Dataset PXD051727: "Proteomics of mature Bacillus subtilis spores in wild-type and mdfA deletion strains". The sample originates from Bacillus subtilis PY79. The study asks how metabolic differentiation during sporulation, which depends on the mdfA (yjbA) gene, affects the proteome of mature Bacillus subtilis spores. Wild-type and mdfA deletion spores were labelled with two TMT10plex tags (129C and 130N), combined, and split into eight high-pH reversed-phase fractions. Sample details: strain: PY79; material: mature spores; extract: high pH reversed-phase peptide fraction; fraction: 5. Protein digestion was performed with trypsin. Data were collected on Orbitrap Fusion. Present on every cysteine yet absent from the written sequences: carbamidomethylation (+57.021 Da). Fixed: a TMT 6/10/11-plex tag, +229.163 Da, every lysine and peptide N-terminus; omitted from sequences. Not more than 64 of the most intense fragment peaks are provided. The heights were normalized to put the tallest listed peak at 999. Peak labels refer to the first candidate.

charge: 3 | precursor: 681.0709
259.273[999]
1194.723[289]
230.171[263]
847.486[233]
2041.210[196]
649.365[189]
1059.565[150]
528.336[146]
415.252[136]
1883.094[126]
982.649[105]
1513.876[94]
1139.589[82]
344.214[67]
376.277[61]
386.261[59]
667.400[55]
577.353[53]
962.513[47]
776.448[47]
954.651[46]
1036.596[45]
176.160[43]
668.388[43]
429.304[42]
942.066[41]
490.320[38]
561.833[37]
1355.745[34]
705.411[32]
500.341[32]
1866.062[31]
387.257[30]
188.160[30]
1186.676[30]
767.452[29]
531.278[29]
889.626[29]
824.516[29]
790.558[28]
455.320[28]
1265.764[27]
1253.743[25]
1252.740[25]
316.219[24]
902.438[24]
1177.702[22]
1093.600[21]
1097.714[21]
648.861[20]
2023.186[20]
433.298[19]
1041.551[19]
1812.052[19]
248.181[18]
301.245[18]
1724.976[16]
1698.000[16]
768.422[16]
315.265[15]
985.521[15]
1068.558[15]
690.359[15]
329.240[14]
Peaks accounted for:
| m/z | ion |
|---|---|
| 376.277 | y1+ +K |
| 433.298 | y2+ +G |
| 490.320 | y3+ +G |
| 577.353 | y4+ +S |
| 705.411 | y5+ +Q |
| 776.448 | y6+ +A |
| 847.486 | y7+ +A |
| 962.513 | y8+ +N[Deamidated] |
| 1059.565 | y9+ +P |
| 1513.876 | y11+ +PK |
| 1698.000 | y13+ +AL |
| 344.214 | b1+ +N |
| 415.252 | b2+ +A |
| 528.336 | b3+ +L |
| 982.649 | b5+ +PK |
| 1194.723 | b7+ +PN[Deamidated] |
| 1265.764 | b8+ +A |
| 1041.551 | y9-H2O+ |
| 1177.702 | b7-NH3+ |
| 767.452 | b11-H2O++ |
| 316.219 | a1+ |
| 387.257 | a2+ |
| 500.341 | a3+ |
| 954.651 | a5+ |
| 2041.210 | precursor+ |
| 667.400 | int(PKPN[Deamidated]) |
| 230.171 | tag ion |
Match: NALPKPN[Deamidated]AAQSGGK, probability 99%
Mods: deamidation on N7 | Mass error: -1.3 ppm | Share of listed intensity explained: 50% | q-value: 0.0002 | Protein match: Surfactin synthase subunit 2 (srfAB, Q04747) | Measured neutral mass: 2040.191 Da